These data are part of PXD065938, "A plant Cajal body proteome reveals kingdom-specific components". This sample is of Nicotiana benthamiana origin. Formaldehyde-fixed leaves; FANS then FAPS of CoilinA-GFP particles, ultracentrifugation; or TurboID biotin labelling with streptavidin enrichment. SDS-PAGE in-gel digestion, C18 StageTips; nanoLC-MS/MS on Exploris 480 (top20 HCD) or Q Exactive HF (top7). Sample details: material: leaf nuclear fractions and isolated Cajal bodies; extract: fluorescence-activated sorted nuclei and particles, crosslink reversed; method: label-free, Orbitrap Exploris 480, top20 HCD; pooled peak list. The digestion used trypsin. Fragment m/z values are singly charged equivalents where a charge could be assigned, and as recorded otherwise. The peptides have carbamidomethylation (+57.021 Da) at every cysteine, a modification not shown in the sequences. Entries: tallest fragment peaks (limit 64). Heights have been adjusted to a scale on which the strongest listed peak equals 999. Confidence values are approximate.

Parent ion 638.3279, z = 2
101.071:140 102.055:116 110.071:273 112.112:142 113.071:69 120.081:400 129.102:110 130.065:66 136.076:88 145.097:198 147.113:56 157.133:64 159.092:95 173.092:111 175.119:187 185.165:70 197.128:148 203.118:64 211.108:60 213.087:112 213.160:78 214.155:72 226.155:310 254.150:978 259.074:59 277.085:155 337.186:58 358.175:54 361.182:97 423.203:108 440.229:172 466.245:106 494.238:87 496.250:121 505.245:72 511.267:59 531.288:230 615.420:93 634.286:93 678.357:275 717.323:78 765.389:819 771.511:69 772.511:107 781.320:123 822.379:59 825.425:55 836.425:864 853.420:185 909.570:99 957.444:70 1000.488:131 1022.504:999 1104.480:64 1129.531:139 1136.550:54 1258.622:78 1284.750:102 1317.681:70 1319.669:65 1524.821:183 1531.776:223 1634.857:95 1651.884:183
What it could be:
* [Delta:H(2)C(2)]-LNWASFGIGER, 80%
* something unlisted, 20%
Measured neutral mass: 1274.641 Da
Annotated peaks: {"immonium E": 102.055, "a1": 112.112, "immonium F": 120.081, "immonium W": 159.092, "y1": 175.119, "a2": 226.155, "b2": 254.150, "y3": 361.182, "b3-NH3": 423.203, "b3": 440.229, "b4-NH3": 494.238, "b4": 511.267, "y5": 531.288, "y6": 678.357, "y7": 765.389, "y8": 836.425, "y9": 1022.504, "y10": 1136.550}